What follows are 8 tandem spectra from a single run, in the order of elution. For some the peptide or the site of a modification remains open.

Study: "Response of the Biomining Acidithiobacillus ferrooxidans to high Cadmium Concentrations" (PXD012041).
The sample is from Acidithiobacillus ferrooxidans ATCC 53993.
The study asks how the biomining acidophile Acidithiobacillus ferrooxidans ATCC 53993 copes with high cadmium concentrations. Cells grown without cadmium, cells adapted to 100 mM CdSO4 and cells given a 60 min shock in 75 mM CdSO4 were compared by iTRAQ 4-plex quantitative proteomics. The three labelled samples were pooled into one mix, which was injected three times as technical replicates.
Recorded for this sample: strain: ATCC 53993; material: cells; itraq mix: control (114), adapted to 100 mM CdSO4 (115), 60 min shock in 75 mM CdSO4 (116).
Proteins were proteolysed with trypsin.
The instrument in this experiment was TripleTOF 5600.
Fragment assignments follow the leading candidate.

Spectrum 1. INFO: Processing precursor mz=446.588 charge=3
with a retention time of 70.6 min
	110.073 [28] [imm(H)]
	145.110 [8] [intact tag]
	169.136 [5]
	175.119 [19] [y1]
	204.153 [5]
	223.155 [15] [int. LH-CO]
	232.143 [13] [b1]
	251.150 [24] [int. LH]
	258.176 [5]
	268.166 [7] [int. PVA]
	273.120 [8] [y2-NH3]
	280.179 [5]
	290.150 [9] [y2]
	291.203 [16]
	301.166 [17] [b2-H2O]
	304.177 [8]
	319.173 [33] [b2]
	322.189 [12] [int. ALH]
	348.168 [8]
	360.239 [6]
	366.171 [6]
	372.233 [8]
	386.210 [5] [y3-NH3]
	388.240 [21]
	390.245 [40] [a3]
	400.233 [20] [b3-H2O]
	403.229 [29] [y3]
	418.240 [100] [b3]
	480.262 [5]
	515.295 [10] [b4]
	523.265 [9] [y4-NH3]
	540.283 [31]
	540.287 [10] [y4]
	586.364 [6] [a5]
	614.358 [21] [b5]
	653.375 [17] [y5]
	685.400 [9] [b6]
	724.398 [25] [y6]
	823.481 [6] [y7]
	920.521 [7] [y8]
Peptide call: (+144.10)-SSVPVALHLDR
Confidence: near certain
Chemical formula: C56[13C]3H100N17[15N]O17; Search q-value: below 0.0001

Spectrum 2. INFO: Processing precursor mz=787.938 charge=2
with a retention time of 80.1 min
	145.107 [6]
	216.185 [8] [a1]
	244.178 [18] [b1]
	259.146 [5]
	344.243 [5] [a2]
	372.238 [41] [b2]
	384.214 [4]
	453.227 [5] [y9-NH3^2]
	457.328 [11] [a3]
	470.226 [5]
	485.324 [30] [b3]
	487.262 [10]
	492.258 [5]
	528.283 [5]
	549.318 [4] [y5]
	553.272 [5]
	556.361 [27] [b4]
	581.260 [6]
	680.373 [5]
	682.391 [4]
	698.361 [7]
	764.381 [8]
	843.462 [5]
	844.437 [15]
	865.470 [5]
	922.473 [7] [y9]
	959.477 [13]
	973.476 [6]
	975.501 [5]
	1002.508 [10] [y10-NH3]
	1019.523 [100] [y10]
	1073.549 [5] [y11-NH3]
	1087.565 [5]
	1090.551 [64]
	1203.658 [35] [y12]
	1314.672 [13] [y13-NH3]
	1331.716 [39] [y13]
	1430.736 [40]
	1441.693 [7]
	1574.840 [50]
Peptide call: (+144.10)-VQIAPGTQSGAVFR
Confidence: very likely
Chemical formula: C67[13C]3H115N20[15N]O20; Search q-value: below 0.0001

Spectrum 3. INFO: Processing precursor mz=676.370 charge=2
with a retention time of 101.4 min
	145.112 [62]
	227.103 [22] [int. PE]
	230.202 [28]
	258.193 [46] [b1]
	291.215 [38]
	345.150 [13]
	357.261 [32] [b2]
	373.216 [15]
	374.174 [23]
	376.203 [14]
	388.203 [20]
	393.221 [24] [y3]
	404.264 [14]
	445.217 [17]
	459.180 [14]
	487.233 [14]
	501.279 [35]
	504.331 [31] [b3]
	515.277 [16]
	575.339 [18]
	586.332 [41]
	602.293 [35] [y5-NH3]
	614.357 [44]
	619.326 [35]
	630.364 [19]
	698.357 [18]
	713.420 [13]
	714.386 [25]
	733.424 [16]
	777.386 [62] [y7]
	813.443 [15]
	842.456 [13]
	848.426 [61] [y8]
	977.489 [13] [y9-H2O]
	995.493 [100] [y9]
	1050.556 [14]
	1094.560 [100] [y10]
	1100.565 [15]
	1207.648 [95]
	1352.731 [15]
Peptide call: (+144.10)-IVFAGTPEFAR
Confidence: near certain
Chemical formula: C61[13C]3H98N15[15N]O16; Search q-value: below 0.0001

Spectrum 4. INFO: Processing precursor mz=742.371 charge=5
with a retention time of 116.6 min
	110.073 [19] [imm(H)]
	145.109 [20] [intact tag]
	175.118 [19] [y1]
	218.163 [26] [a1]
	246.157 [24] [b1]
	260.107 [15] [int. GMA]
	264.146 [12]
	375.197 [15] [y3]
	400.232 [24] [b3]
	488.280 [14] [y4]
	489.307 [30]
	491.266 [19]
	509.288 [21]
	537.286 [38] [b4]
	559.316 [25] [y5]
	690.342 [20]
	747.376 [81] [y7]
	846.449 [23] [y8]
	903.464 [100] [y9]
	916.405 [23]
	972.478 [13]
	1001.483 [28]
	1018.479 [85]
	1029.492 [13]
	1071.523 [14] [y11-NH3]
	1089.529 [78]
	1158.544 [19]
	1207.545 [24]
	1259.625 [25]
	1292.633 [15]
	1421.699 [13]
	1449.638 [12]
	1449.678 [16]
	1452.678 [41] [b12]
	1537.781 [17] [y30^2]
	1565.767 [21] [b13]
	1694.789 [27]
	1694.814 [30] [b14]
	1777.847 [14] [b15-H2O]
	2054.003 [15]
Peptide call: (+144.10)-TPGHPEYRDTPGIETTTGPLGQGLANGVGMALAER
Confidence: very likely
Chemical formula: C156[13C]3H255N46[15N]O53S; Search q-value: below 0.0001

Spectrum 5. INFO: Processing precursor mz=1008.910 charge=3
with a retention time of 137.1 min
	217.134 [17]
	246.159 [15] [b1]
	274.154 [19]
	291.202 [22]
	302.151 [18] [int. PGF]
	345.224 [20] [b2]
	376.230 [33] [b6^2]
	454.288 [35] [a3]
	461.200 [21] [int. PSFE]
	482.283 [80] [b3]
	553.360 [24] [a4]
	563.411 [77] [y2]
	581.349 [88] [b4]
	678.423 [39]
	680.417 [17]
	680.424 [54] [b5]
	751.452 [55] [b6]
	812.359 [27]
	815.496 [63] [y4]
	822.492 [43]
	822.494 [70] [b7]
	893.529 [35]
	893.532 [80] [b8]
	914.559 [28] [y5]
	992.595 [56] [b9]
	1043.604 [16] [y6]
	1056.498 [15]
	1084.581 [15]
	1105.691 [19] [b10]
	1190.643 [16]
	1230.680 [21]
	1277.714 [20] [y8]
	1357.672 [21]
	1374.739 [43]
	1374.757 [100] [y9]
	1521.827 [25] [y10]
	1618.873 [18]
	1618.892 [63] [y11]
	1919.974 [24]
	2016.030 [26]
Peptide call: (+144.10)-TVHVVAAAVLPGFPFPSFEVHDK(+144.10)K(+144.10)
Confidence: near certain
Chemical formula: C136[13C]9H222N33[15N]3O34; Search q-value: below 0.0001

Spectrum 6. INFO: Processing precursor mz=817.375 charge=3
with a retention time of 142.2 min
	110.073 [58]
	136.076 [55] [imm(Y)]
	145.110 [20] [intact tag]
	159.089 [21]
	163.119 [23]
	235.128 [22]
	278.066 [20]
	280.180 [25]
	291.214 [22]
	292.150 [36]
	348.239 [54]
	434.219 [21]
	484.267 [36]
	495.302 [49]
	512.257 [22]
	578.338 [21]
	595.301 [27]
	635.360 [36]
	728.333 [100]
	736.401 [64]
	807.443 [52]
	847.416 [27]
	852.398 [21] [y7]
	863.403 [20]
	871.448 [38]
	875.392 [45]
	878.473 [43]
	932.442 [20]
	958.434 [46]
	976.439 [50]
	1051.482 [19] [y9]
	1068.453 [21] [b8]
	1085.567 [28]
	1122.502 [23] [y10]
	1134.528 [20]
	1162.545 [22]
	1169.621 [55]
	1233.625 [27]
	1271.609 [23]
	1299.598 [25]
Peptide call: (+144.10)-VVSM(+15.99)PC(+45.99)MNIFAAQDAAYQER
Confidence: long shot
Alternatives: (+144.10)-VVSMPC(+45.99)M(+15.99)NIFAAQDAAYQER (long shot)

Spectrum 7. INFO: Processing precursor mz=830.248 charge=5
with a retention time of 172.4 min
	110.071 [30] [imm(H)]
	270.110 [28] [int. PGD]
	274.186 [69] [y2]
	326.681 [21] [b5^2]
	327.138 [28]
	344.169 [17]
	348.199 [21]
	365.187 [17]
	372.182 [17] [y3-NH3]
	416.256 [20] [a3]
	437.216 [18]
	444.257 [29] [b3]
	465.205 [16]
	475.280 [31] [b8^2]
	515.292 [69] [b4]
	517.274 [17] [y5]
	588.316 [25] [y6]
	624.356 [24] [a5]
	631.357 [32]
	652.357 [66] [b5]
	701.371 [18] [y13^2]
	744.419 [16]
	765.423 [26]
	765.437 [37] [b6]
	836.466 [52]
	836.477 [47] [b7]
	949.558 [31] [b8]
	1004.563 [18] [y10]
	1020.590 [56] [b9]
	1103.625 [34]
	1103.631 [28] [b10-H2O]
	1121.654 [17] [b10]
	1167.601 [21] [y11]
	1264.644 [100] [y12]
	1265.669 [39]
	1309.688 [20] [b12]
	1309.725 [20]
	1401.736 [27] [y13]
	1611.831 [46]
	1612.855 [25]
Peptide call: (+144.10)-EGIAHLALATMGPGDTVLVPSPTYPIHPYGFVIAGADVR
Confidence: very likely
Chemical formula: C188[13C]3H296N47[15N]O53S; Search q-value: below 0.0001

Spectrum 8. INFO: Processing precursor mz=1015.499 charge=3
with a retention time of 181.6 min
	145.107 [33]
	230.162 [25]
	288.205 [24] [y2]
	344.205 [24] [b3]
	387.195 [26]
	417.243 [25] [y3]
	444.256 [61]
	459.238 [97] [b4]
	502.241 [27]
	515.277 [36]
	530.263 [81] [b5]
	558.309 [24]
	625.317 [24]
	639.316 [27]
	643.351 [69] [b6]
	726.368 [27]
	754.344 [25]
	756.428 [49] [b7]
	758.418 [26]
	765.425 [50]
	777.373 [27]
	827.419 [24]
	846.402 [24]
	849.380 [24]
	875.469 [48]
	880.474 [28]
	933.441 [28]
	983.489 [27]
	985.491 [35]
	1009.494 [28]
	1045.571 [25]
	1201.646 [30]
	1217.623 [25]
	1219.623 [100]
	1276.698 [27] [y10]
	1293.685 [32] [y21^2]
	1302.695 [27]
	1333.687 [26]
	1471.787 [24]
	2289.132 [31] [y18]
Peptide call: (+144.10)-AGADAIITQYFFNPDAYLQLRDELR
Confidence: very likely
Chemical formula: C136[13C]3H210N35[15N]O41; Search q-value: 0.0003